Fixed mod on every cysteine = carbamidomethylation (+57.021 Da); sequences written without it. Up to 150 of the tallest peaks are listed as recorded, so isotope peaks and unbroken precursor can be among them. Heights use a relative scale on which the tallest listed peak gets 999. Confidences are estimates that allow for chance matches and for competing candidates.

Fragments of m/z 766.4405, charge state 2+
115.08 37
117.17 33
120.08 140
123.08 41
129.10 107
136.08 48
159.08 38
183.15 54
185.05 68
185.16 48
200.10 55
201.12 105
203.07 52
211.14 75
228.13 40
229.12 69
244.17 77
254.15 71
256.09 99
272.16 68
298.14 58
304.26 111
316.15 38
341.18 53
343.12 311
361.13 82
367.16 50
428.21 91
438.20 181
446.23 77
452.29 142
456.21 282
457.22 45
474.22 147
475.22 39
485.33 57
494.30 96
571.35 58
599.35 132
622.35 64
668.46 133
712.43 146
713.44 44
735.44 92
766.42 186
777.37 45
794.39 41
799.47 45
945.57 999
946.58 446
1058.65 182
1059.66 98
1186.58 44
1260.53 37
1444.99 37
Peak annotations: 494.30 (y4); 622.35 (y5 +Q); 735.44 (y6 +L); 945.57 (y8 +PL); 1058.65 (y9 +I); 203.07 (b2 +DS); 361.13 (b4 +AS); 474.22 (b5 +L); 129.10 (y1-H2O); 185.05 (b2-H2O); 256.09 (b3-H2O); 343.12 (b4-H2O); 456.21 (b5-H2O); 446.23 (a5); 159.08 (int. SA); 183.15 (int. IP-CO); 201.12 (int. SL); 211.14 (int. IP); 254.15 (int. ASL-H2O); 272.16 (int. ASL); 452.29 (int. PLLQ); 599.35 (int. PLLQF); 120.08 (immonium F); 457.22 (b5-H2O+i); 475.22 (b5+i); 946.58 (y8+i); 1059.66 (y9+i)
Proposed sequence: DSASLIPLLQFISK (confident)
Intensity explained: 68%
Observed mass: 1530.866 Da
Order taken from the database: D1-S2, A3-S4, P7-L8, F11-K14

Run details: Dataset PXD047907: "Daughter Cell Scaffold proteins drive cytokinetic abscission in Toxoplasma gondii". Sample organism: Toxoplasma gondii GT1. Sample conditions: material: tachyzoites. Digestion protease: trypsin. Instrument = Q Exactive.